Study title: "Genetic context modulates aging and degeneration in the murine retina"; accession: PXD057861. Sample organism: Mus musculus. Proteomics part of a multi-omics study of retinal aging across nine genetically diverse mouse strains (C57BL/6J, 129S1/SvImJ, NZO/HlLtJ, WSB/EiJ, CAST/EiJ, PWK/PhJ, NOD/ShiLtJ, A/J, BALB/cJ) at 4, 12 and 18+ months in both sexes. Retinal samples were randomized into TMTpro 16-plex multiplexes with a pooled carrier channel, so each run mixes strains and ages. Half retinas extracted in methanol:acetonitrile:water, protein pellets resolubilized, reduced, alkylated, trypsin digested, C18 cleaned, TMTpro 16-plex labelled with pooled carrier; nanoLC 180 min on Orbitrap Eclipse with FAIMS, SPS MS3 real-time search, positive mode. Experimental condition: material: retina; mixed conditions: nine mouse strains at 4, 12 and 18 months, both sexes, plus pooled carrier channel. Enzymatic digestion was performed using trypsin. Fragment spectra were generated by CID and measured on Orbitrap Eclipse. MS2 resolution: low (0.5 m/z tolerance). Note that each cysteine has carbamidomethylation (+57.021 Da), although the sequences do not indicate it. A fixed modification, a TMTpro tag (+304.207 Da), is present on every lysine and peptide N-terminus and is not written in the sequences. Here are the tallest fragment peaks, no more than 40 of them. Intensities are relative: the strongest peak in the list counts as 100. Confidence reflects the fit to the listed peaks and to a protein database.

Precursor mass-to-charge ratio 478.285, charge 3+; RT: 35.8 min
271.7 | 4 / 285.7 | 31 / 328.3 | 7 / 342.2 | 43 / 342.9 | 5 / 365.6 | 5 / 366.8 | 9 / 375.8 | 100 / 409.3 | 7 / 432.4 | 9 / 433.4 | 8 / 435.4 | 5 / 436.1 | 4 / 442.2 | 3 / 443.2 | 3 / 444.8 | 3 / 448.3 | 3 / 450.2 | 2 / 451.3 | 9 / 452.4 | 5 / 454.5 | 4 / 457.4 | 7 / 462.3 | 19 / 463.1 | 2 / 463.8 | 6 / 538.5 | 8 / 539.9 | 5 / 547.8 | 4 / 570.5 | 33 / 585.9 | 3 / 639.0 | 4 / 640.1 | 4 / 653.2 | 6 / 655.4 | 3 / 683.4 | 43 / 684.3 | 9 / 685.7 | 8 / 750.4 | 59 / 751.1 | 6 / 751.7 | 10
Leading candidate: QHIPDSK, 99%
Modified residues: only the fixed ones
Chemical formula: C51[13C]14H107N13[15N]4O18
Intensity explained: 71%
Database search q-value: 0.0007
Protein match: ABC-type organic anion transporter ABCA8A (Abca8a, Q8K442)
Location: 729-735
Species: Mus musculus
Order taken from the database: Q1-H2, P4-D5
Interpreted peaks:
285.7 → b(2)^2+
342.2 → b(3)^2+
366.8 → y(4)-H2O^2+
375.8 → y(4)^2+
432.4 → y(5)^2+
448.3 → b(5)^2+
451.3 → y(1)
538.5 → y(2)
570.5 → b(2)
655.4 → a(3)
683.4 → b(3)
684.3 → b(3) iso1
750.4 → y(4)